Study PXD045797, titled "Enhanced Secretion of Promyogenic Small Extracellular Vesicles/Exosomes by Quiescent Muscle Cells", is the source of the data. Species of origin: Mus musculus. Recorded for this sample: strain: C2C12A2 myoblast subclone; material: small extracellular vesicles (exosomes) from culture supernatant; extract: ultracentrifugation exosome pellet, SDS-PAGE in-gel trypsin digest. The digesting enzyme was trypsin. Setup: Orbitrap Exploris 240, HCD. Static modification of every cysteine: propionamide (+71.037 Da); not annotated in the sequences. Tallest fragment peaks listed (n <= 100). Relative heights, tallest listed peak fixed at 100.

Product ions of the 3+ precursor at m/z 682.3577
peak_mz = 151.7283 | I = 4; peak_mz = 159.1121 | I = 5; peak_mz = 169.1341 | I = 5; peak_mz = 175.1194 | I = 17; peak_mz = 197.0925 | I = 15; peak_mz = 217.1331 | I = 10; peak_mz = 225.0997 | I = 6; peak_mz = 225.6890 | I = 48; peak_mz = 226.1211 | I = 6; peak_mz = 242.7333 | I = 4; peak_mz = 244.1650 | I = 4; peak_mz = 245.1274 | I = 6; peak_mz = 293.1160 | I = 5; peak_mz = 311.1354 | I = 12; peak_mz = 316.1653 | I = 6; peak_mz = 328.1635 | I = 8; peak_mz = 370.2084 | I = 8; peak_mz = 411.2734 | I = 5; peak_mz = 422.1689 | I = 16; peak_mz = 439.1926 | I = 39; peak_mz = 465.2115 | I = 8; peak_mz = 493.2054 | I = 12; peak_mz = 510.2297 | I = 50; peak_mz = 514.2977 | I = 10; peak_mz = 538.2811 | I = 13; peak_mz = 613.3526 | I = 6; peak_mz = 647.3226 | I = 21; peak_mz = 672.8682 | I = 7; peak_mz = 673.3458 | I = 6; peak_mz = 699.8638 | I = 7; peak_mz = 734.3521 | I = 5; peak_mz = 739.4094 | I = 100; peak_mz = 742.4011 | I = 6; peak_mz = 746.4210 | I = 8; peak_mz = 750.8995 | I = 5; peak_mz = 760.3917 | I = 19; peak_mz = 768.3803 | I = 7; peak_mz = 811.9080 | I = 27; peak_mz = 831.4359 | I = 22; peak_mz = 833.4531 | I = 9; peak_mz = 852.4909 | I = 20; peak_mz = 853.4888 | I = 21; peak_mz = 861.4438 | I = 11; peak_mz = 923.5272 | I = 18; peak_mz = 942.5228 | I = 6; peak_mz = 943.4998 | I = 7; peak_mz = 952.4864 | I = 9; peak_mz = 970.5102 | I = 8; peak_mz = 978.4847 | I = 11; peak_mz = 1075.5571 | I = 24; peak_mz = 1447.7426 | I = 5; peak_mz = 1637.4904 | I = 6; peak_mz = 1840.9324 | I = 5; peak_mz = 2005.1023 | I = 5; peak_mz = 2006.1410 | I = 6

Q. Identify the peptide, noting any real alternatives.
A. [-17.0265]-QVLVSHVSHPFALTQQDR
Est. probability: 99%

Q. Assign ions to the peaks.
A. 175.1194 y1 | 316.1653 int. PFA | 538.2811 y9²⁺ | 647.3226 y5 | 699.8638 y12²⁺ | 746.4210 b7 | 760.3917 y6 | 768.3803 y13²⁺ | 811.9080 y14²⁺ | 831.4359 y7 | 833.4531 b8 | 861.4438 y15²⁺ | 942.5228 a9 | 952.4864 b9-H2O | 970.5102 b9 | 1075.5571 y9

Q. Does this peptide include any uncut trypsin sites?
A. No site was missed.

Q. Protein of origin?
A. Low-density lipoprotein receptor-related protein 4 (Lrp4, Q8VI56), residues 1550 to 1567.

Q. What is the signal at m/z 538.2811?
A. The ion observed at m/z 538.2811 is y9²⁺. It represents the last 9 residues (PFALTQQDR), charge 2+.

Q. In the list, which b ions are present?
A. b7, b8 and b9.